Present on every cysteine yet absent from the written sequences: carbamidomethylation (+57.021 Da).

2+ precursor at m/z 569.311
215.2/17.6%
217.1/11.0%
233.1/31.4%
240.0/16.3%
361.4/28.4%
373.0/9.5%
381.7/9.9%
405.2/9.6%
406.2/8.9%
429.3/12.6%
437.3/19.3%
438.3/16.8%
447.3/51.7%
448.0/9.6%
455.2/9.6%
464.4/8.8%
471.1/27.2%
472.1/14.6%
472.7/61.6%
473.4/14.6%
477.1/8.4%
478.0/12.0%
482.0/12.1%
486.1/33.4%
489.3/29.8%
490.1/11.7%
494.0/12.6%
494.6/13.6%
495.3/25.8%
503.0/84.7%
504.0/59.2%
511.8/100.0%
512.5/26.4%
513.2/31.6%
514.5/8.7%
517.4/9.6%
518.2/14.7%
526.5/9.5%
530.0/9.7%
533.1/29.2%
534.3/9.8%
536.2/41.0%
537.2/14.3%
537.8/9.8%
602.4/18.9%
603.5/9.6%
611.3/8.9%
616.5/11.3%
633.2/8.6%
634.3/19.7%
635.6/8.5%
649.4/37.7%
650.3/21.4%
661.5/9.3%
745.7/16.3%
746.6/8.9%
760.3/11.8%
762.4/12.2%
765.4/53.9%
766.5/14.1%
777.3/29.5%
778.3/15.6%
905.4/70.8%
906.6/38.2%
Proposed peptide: DEKYIQKTL
Chance of being right: 0.99
Elemental formula: C51H84N12O17
Monoisotopic mass: 1136.6077 Da
Bonds covered: 7 of 8
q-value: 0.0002
From protein: Aminopeptidase 1 (ape1, Q9USX1)
Organism: Schizosaccharomyces pombe
Stretches of unproven order: T8-L9
What each peak is:
a(2): 217.1
y(2): 233.1
b(3): 373.0
y(7)^2: 447.3
y(4): 489.3
y(4) iso1: 490.1
y(8)^2: 511.8
b(4)-H2O: 518.2
b(4): 536.2
b(4) iso1: 537.2
y(5): 602.4
y(5) iso1: 603.5
b(5): 649.4
b(6)-NH3: 760.3
y(6): 765.4
y(6) iso1: 766.5
b(6): 777.3
b(6) iso1: 778.3
b(7): 905.4
b(7) iso1: 906.6

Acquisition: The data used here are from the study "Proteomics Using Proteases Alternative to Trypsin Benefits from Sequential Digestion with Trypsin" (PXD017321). Taxonomy: Schizosaccharomyces pombe OY26. Sample details: strain: oy26; material: whole cell lysate; extract: in-gel digest with AspN. Digest: Asp-N. Note that the data were acquired on LTQ Orbitrap Elite with CID fragmentation. Fragments were measured at unit resolution, so match them within 0.5 m/z.